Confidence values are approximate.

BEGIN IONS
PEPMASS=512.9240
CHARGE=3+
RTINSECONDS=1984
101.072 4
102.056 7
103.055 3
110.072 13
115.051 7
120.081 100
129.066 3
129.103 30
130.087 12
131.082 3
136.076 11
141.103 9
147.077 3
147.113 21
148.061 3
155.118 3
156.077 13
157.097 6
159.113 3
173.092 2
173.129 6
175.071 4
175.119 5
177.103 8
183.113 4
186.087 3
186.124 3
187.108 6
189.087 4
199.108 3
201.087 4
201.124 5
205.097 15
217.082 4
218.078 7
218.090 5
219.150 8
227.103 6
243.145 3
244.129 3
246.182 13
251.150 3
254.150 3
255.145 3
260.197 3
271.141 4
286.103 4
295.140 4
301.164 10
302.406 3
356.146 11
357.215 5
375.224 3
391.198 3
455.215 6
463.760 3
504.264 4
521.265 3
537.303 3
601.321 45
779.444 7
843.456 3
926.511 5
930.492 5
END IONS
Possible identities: {"FGVSSESK(gg)PEEVK": 0.99}
Molecular formula: C66H105N17O25
Matched intensity: 67%
Backbone bonds with an ion: 9 of 12
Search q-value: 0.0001
Protein: Nuclear pore complex protein Nup153 (NUP153, P49790)
Position in protein: 961-973
Fragment assignments: 102.056 imm E, 120.081 imm F, 129.103 y1-H2O, 130.087 y1-NH3, 147.077 int. SS-CO, 147.113 y1, 157.097 int. GV, 159.113 int. VS-CO, 175.071 int. SS, 177.103 a2, 187.108 int. VS, 189.087 int. SE-CO, 199.108 int. PE-CO, 205.097 b2, 217.082 int. SE, 227.103 int. PE, 244.129 int. GVS, 246.182 y2, 301.164 y5^2, 356.146 int. PEE, 357.215 y3-H2O, 375.224 y3, 391.198 b4, 455.215 int. PEEV, 504.264 y4, 521.265 y8-H2O^2, 601.321 y5, 843.456 y6, 930.492 y7

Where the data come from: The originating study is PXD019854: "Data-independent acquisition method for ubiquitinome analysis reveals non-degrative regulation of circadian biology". The origin of the sample is Homo sapiens. Recorded for this sample: strain: U2OS; material: cells; treatment: MG132 (proteasome inhibitor); dose: 10 µM; time: 4 h; medium: DMEM with 10% fetal bovine serum; extract: diGly (K-ε-GG) antibody enrichment; fraction: pool P2. Cleavage enzyme: trypsin. Spectra were recorded on Q Exactive using HCD fragmentation.